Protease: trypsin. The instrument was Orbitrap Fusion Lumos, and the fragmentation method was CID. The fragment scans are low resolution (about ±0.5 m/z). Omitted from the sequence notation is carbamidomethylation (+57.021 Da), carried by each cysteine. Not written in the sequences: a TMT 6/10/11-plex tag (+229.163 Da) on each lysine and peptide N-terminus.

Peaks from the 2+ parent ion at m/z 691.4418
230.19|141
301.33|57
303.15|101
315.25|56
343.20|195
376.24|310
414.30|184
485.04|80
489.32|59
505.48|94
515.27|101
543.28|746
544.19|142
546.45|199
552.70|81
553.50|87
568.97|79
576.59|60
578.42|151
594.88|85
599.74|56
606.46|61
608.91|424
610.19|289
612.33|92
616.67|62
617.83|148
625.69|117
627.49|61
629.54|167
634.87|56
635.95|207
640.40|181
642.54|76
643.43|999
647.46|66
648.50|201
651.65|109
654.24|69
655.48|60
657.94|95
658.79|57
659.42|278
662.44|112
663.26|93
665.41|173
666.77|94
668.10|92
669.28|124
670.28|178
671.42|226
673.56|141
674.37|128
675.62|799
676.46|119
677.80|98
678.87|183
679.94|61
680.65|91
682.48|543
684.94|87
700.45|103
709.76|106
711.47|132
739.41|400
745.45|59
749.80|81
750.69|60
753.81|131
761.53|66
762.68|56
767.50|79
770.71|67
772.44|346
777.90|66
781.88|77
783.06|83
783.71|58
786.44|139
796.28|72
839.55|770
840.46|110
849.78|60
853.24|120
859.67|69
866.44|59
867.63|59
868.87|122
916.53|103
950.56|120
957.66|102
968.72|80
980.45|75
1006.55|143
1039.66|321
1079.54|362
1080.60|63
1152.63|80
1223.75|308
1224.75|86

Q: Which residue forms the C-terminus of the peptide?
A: Lysine, written K.

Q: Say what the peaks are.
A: 315.25 -> a1, 343.20 -> b1, 376.24 -> y1, 414.30 -> b2, 485.04 -> y7++, 489.32 -> y2, 515.27 -> a3, 543.28 -> b3, 544.19 -> b3 iso1, 546.45 -> y3, 640.40 -> b4, 643.43 -> y4, 682.48 -> p-H2O++, 711.47 -> a5, 739.41 -> b5, 839.55 -> y6, 840.46 -> y6 iso1, 950.56 -> y7-H2O, 968.72 -> y7, 1006.55 -> b8, 1039.66 -> y8

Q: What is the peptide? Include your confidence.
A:
* LAEPVPGIK	0.99

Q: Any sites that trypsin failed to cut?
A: No missed sites.

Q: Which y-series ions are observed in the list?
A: y1, y2, y3, y4, y6, y7 and y8.